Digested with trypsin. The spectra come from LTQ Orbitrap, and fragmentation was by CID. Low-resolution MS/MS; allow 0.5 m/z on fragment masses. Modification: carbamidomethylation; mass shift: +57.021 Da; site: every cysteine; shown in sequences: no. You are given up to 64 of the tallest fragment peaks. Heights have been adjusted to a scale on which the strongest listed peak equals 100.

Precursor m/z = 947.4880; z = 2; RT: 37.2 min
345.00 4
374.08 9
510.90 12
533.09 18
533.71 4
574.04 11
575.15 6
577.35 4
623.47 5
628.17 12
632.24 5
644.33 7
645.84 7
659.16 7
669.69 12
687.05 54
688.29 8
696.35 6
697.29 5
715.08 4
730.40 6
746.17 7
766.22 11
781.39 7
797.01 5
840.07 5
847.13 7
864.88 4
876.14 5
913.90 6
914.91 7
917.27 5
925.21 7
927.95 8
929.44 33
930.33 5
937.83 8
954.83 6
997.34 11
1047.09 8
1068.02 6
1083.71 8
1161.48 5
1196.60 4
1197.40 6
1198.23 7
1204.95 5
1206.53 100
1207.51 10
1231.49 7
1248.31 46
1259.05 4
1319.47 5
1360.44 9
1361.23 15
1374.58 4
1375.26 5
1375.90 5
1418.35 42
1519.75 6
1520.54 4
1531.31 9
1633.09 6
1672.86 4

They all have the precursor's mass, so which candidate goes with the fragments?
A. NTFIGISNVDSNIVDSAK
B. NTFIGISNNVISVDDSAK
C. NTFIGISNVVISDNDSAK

NTFIGISNVDSNIVDSAK (A).

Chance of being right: 99%
Interpreted peaks: 345.00 b3-H2O, 533.09 b5, 628.17 b6-H2O, 715.08 b7-H2O, 746.17 y7, 766.22 y15 2+, 847.13 b8, 1047.09 y10, 1248.31 y12, 1361.23 y13, 1375.26 b13, 1418.35 y14, 1531.31 y15